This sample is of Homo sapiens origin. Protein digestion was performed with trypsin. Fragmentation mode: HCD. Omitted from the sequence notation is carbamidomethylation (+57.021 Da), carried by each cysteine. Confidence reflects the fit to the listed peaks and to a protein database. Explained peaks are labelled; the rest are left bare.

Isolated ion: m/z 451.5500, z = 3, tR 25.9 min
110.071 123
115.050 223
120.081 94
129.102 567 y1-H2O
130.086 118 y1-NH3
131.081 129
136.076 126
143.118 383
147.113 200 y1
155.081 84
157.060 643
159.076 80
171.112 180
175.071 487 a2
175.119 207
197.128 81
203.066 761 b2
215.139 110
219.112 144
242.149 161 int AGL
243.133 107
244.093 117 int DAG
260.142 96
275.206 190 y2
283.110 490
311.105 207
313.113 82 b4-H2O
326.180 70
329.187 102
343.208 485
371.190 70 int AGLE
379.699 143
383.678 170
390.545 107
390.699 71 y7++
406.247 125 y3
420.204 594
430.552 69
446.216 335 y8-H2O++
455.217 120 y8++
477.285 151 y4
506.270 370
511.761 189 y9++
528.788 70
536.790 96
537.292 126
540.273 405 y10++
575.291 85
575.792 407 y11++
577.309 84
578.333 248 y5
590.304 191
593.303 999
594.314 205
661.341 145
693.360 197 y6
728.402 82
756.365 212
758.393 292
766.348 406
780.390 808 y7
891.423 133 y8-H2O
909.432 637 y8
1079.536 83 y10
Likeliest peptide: SDAGLESDTAMKK
How sure: firm
Other candidates: none found
PTMs: none | Elemental formula: C54H93N15O23S | Precursor mass error: -0.6 ppm | Explained intensity: 44% | Backbone bonds with an ion: 11 of 12 | Source protein: Nucleolar RNA helicase 2 (DDX21, Q9NR30) | Residues: 7-19 | Taxon: Homo sapiens | Order not shown by the fragments: S1-D2